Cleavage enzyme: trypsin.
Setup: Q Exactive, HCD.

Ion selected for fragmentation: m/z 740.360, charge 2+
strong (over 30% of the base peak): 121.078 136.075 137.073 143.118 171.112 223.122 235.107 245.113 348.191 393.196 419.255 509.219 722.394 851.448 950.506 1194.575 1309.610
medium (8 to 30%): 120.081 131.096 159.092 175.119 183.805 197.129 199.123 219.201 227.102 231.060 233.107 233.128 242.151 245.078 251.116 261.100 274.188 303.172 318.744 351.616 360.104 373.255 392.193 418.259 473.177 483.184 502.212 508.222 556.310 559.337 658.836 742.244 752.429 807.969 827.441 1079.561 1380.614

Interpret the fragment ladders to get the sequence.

From precursor m/z 740.360 and charge 2+, the neutral mass comes to 1478.705 Da.

Starting from water plus a proton (19.018), the y series reads from the C-terminus:
y1 175.119: +156.101 = R
y2 274.188: +99.069 = V
y3 373.255: +99.067 = V
y4 559.337: +186.082 = W
y5 722.394: +163.057 = Y
y6 851.448: +129.054 = E
y7 950.506: +99.058 = V
y8 1079.561: +129.055 = E
y9 1194.575: +115.014 = D
y10 1309.610: +115.035 = D
Delta mass, final y ion to intact peptide (MH+): 170.10 = tentatively A + V, or G + L/I, order unknown

Result: [170.10]DDEVEYWVVR, incomplete where a mass is shown.

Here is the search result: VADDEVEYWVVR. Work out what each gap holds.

The gap of 170.10 is VA, calculated 170.106.
Calculated mass 1478.704 Da; observed 1478.705 Da.

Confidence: near certain
Peaks accounted for: {"175.119": "y1", "274.188": "y2", "373.255": "y3", "559.337": "y4", "722.394": "y5", "851.448": "y6", "950.506": "y7", "1079.561": "y8", "1194.575": "y9", "1309.610": "y10", "171.112": "b2", "143.118": "a2", "360.104": "DDE internal", "136.075": "imm Y", "159.092": "imm W"}